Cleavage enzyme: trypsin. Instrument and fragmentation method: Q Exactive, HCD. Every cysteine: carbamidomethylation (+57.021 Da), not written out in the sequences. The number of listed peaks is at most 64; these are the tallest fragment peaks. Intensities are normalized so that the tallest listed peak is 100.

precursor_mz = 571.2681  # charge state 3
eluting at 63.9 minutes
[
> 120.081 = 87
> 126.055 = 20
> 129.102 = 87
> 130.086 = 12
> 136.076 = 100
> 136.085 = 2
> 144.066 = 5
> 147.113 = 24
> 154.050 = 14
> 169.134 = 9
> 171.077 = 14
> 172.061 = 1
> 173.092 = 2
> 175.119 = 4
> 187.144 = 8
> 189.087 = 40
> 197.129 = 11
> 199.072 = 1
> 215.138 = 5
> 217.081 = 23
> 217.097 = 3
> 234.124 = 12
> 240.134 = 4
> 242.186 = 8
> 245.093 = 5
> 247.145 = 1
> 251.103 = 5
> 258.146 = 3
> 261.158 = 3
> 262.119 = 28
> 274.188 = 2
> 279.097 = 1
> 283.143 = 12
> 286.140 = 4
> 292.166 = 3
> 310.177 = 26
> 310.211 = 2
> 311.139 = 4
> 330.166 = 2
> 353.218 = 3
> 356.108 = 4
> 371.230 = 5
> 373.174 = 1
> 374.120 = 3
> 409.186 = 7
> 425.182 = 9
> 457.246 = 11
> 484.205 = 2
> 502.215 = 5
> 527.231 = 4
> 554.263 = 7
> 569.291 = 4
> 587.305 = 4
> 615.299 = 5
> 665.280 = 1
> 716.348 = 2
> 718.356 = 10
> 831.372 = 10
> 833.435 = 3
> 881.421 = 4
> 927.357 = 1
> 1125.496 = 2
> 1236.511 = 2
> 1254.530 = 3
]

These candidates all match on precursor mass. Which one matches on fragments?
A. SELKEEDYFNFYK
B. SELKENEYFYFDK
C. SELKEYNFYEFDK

A, that is, SELKEEDYFNFYK. Ion types: b and y; matched: 12 for A, 6 for B and 6 for C.

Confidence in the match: high, 99%
Ion assignments: 147.11 is y1, 310.18 is y2, 457.25 is y3, 718.36 is y5, 881.42 is y6, 1125.50 is y8, 1254.53 is y9, 217.08 is b2, 330.17 is b3, 587.31 is b5, 716.35 is b6, 831.37 is b7, 129.10 is y1-H2O, 130.09 is y1-NH3, 292.17 is y2-H2O, 554.26 is y4-NH3, 1236.51 is y9-H2O, 199.07 is b2-H2O, 569.29 is b5-H2O, 189.09 is a2, 234.12 is int FN-CO, 240.13 is int KE-H2O, 242.19 is int LK, 251.10 is int DY-CO, 258.15 is int KE, 262.12 is int FN, 279.10 is int DY, 283.14 is int YF-CO, 311.14 is int YF, 353.22 is int ELK-H2O, 356.11 is int EED-H2O, 371.23 is int ELK, 374.12 is int EED, 409.19 is int FNF, 425.18 is int YFN, 502.22 is int KEED, 120.08 is immonium F, 136.08 is immonium Y